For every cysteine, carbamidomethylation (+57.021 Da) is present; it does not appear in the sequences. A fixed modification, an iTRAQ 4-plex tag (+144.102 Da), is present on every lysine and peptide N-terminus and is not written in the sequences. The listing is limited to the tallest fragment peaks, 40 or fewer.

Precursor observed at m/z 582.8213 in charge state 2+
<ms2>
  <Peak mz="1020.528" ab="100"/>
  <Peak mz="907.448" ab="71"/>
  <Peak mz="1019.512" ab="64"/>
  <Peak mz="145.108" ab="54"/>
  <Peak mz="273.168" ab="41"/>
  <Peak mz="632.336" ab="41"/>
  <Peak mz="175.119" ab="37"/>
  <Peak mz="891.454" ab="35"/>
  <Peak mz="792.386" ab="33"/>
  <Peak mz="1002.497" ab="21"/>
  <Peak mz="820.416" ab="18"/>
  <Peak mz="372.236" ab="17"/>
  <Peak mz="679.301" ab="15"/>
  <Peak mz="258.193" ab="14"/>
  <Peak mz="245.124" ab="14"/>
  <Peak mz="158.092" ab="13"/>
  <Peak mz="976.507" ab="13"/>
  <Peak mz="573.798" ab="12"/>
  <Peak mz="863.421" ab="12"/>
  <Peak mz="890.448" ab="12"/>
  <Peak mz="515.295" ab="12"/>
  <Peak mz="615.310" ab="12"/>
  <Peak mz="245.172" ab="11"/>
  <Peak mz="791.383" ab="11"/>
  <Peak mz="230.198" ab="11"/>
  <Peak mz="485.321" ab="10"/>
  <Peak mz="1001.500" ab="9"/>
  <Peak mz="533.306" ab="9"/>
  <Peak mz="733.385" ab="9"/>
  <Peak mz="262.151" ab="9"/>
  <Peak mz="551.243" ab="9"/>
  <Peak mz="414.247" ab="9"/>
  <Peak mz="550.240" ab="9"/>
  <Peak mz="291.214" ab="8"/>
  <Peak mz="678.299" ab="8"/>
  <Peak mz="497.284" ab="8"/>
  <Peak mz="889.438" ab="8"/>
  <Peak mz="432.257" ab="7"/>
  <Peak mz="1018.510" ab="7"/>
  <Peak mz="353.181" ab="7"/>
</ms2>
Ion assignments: [(175.119, "y1"), (262.151, "y2"), (632.336, "y6"), (733.385, "y7"), (820.416, "y8"), (907.448, "y9"), (258.193, "b1"), (432.257, "b3"), (533.306, "b4"), (158.092, "y1-NH3"), (245.124, "y2-NH3"), (615.310, "y6-NH3"), (889.438, "y9-H2O"), (414.247, "b3-H2O"), (515.295, "b4-H2O"), (230.198, "a1"), (145.108, "whole tag")]
Sequence: LSSTPTATSR (high)
Molecular formula: C45[13C]3H85N14[15N]O18; Explained intensity: 42%; Cleavages seen: 6 of 9; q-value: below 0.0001; Residues whose order the peaks leave open: P5-T8

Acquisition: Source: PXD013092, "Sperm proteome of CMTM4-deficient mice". The sample originates from Mus musculus. Protease: trypsin. Acquisition was done on Q Exactive.